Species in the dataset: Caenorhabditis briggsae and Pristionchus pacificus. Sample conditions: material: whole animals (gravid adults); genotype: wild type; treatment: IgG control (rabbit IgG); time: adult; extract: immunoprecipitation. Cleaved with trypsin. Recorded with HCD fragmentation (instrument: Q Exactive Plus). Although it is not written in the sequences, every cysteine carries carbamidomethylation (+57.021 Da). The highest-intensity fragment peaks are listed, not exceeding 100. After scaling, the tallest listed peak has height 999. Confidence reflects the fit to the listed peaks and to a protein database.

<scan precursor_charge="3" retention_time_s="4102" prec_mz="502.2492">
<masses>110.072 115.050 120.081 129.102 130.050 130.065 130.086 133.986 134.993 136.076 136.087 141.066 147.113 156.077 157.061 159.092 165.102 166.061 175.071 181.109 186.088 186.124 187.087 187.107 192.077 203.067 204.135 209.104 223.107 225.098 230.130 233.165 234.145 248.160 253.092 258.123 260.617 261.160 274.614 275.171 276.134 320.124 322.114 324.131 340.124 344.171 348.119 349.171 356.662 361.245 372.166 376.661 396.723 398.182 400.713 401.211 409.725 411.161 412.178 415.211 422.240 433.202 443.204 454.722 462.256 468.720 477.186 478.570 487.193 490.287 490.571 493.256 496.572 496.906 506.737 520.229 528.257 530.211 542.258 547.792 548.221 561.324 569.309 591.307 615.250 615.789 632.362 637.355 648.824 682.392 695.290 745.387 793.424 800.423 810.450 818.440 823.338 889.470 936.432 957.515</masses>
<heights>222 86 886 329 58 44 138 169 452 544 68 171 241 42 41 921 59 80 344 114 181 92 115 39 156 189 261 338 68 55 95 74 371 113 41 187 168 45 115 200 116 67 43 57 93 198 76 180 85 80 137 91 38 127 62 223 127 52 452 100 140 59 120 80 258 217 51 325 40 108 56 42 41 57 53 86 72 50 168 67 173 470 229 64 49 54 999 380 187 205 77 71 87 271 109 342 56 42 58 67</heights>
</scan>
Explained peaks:
  147.113 y1
  204.135 y2
  275.171 y3
  422.240 y4
  569.309 y5
  682.392 y6
  810.450 y7
  957.515 y8
  547.792 y9++
  591.307 y10++
  648.824 y11++
  478.570 y12+++
  209.104 b2
  324.131 b3
  411.161 b4
  548.221 b5
  274.614 b5++
  695.290 b6
  412.178 b7++
  936.432 b8
  468.720 b8++
  542.258 b9++
  615.789 b10++
  129.102 y1-H2O
  130.086 y1-NH3
  186.124 y2-H2O
  187.107 y2-NH3
  793.424 y7-NH3
  530.211 b5-H2O
  181.109 a2
  520.229 a5
  496.572 precursor-NH3+++
  276.134 internal FAG
  322.114 internal HDS-H2O
  340.124 internal HDS
  477.186 internal HDSH
  487.193 internal DSHF
  110.072 Imm-H
  120.081 Imm-F
  496.906 precursor-NH3+++ iso1
Best hit: AHDSHFQIFFAGK, 99%
Calculated monoisotopic mass: 1503.7259 Da
Explained intensity: 39%
Bond coverage: 12 of 12
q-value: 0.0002
Likely also present: GGAWAVLDSK/2 at m/z 502.26, with b2 115.050, b3 186.088, y2 234.145, y3 349.171, b4 372.166, b5 443.204, y4 462.256, y5 561.324, y6 632.362, y7 818.440